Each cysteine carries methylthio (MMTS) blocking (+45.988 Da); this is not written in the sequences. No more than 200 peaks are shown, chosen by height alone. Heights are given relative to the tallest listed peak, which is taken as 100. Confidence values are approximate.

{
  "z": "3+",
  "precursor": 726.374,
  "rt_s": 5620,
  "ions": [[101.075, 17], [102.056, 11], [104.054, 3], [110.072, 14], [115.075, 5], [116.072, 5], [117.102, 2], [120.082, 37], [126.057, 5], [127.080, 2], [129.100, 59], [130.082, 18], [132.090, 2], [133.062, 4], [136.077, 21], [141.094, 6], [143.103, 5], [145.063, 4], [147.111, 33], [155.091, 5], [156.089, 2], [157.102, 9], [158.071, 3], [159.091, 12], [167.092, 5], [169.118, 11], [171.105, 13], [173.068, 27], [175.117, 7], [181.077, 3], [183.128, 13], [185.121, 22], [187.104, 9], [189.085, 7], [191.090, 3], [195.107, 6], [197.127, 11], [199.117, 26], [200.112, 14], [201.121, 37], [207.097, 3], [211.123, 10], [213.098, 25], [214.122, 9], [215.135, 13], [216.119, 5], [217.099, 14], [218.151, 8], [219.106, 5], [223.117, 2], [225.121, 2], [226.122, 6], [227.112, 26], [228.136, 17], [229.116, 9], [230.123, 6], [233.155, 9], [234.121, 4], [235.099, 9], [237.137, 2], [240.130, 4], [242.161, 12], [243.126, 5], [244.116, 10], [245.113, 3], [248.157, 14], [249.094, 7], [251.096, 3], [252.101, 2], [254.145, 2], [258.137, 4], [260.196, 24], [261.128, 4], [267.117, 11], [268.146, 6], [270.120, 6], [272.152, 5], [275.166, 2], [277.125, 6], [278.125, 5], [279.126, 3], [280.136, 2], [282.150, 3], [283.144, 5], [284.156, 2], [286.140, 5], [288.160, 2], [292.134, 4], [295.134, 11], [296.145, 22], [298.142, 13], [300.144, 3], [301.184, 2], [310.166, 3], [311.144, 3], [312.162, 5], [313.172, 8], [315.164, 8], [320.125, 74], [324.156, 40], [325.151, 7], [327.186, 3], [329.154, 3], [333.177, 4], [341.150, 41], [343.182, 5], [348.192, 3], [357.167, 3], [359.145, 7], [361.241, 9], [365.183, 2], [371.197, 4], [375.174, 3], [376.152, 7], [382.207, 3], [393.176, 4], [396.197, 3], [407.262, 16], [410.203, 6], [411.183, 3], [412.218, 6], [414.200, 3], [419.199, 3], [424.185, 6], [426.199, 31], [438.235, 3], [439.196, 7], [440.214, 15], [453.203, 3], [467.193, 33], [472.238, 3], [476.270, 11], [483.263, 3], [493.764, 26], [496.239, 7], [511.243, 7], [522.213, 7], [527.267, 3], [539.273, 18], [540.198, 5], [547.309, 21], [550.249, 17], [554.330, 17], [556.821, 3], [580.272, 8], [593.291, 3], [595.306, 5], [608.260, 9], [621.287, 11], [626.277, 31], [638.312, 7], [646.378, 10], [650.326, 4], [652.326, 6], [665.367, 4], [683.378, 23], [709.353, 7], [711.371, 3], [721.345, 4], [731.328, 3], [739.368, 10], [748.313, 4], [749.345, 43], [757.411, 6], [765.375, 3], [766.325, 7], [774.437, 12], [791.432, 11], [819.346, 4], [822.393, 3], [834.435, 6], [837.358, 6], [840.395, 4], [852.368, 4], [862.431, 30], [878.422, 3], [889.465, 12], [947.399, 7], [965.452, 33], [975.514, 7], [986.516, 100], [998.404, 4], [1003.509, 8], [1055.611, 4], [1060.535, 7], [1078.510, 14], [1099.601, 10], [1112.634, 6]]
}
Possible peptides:
1. ESPPEPEAQIIPDQVADITK	99%
Bonds covered: 13 of 19
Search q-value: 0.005
Protein match: Uncharacterized protein (KY290_002747, A0ABQ7WT47)
Observed mass: 2176.100 Da
What each peak is: 147.111 y1 +K | 248.157 y2 +T | 361.241 y3 +I | 476.270 y4 +D | 547.309 y5 +A | 646.378 y6 +V | 774.437 y7 +Q | 889.465 y8 +D | 986.516 y9 +P | 493.764 y9++ | 1099.601 y10 +I | 411.183 b4 | 766.325 b7 +EPE | 837.358 b8 +A | 1078.510 b10 +QI | 116.072 y2-NH3++ | 230.123 y4-NH3++ | 757.411 y7-NH3 | 393.176 b4-H2O | 522.213 b5-H2O | 748.313 b7-H2O | 819.346 b8-H2O | 947.399 b9-H2O | 102.056 a1 | 189.085 a2 | 286.140 a3

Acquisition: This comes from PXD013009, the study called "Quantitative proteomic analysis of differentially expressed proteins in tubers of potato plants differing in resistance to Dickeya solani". Taxon: Solanum tuberosum. Sample details: material: tuber tissue. Protease: trypsin. Recorded on Q Exactive.